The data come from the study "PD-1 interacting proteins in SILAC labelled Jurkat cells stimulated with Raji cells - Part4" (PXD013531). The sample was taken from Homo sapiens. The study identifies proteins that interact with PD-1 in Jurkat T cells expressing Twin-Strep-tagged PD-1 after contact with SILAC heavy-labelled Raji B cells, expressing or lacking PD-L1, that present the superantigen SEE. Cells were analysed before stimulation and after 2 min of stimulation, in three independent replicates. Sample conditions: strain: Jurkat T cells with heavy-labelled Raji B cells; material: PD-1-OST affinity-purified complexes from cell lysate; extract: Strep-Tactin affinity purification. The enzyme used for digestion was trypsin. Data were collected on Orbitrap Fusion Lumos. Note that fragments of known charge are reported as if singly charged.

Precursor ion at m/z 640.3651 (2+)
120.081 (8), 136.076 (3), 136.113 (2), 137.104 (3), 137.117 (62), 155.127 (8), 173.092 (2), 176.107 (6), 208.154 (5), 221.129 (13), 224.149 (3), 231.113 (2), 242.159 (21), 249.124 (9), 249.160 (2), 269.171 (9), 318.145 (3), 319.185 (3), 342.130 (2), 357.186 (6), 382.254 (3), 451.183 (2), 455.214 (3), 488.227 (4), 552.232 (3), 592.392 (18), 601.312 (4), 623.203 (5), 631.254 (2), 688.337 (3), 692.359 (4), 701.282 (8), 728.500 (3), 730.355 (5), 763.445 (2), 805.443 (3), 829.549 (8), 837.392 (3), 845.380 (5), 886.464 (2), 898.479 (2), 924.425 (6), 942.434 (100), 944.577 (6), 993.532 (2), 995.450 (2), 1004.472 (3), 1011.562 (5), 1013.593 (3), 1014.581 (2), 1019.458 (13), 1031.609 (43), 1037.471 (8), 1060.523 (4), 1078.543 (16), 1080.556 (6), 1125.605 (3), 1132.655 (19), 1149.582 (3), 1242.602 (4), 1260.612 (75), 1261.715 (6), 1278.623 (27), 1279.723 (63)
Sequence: FTSDTK(+8)PIINK(+8)
Reliability: 0.99
Modifications: a heavy SILAC label on K6 and a heavy SILAC label on K11
Share of listed intensity explained: 44%
Bond coverage: 9 of 10
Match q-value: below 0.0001
Protein's organism: Homo sapiens
Observed mass: 1278.716 Da
Order not shown by the fragments: P7-I8
Identified fragments:
m/z 120.08: F immonium
m/z 137.12: y1-H2O
m/z 155.13: y1
m/z 221.13: a2
m/z 231.11: b2-H2O
m/z 249.12: b2
m/z 269.17: y2
m/z 318.15: b3-H2O
m/z 382.25: y3
m/z 451.18: b4
m/z 552.23: b5
m/z 592.39: y5
m/z 688.34: b6
m/z 728.50: y6
m/z 829.55: y7
m/z 898.48: b8
m/z 944.58: y8
m/z 1011.56: b9
m/z 1013.59: y9-H2O
m/z 1014.58: y9-NH3
m/z 1031.61: y9
m/z 1125.61: b10
m/z 1132.66: y10
m/z 1279.72: precursor